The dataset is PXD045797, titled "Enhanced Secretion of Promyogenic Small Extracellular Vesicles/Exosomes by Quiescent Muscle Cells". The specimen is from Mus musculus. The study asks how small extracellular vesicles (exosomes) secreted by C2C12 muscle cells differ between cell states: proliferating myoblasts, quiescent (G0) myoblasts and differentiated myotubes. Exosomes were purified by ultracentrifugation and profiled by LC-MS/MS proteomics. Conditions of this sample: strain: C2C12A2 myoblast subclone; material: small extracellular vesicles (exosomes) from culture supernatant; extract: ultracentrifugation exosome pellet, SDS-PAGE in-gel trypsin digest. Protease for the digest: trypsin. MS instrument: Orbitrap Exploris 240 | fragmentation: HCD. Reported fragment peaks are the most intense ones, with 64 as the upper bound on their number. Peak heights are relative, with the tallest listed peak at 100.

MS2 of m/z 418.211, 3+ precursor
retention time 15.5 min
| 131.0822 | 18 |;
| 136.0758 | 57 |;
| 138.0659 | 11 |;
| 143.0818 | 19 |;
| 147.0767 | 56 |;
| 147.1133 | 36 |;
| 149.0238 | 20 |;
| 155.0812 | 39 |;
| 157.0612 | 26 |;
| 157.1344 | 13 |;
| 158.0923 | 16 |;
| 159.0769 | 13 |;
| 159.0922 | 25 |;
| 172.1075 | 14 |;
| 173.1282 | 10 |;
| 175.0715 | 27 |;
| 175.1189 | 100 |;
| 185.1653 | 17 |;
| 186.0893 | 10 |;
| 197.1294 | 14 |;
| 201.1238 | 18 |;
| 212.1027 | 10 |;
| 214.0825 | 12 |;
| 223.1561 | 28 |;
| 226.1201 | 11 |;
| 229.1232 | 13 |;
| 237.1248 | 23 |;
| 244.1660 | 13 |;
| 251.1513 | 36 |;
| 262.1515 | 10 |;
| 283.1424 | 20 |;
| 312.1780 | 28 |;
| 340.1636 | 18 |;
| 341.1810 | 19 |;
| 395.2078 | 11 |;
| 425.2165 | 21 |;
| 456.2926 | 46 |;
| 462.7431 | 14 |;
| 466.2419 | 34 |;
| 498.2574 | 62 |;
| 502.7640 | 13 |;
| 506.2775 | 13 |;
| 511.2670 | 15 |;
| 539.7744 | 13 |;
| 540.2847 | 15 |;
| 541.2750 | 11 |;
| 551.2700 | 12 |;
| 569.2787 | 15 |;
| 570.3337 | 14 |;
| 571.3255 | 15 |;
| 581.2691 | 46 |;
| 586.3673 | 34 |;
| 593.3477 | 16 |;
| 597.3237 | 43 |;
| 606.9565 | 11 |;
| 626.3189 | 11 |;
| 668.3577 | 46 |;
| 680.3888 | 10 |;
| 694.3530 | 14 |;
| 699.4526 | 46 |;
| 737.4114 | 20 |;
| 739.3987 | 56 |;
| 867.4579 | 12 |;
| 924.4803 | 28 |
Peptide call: SSGPGQAAVWHR
How sure: almost certain, 99%
Other contenders: -
Mods: none; Monoisotopic mass: 1251.6109 Da; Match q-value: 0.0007; Peptide ends: one end was not made by the enzyme
Peak identities:
147.0767,a2
157.0612,b2-18
158.0923,y1-17
159.0922,W immonium
175.0715,b2
175.1189,y1
212.1027,int(GPG)
214.0825,b3-18
283.1424,int(PGQ)
312.1780,y2
340.1636,int(GPGQ)
341.1810,y9^3+
425.2165,int(PGQAA)
462.7431,y8^2+
498.2574,y3
511.2670,y9^2+
597.3237,y4
668.3577,y5
739.3987,y6
867.4579,y7
924.4803,y8